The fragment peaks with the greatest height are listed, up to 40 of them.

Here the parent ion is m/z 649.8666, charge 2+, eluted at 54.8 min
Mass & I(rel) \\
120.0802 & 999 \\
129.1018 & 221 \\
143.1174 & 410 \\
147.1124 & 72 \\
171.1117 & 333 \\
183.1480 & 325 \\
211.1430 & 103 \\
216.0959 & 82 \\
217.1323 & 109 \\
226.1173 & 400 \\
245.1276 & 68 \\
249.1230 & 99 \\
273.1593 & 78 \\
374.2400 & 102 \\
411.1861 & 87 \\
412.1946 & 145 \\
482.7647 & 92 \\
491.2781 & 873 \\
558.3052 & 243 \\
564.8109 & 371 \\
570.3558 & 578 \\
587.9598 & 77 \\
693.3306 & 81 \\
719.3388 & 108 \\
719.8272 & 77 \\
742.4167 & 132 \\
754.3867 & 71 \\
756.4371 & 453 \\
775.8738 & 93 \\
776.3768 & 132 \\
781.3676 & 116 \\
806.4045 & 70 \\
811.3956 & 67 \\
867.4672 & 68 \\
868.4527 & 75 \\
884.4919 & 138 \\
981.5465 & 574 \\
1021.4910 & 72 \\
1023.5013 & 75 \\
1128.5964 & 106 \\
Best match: AVFPQWPVNLK
Probability: 0.99
PTMs: none
Elemental formula: C64H95N15O14
Monoisotopic mass: 1297.7183 Da
Precursor mass error: +0.3 ppm
Explained intensity: 72%
Protein: Cyclin-dependent kinase 2 (cdk-2, O61847)
Protein's organism: Caenorhabditis elegans
Ions assigned: 120.0802 is Imm-F | 129.1018 is y1-H2O | 143.1174 is a2 | 147.1124 is y1 | 171.1117 is b2 | 217.1323 is internal FP-CO | 226.1173 is internal PQ | 245.1276 is internal FP | 374.2400 is y3 | 412.1946 is internal PQW | 482.7647 is y8-NH3^2 | 491.2781 is y8^2 | 564.8109 is y9^2 | 570.3558 is y5 | 756.4371 is y6 | 867.4672 is y7-NH3 | 884.4919 is y7 | 981.5465 is y8

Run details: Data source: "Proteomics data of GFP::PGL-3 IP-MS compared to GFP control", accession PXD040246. Biological source: Caenorhabditis elegans. Conditions of this sample: material: embryos; treatment: heat stress (26 °C); extract: GFP-Trap immunoprecipitation. Protein digestion was performed with trypsin. The mass spectrometer used was Orbitrap Exploris 480, with HCD as the fragmentation method.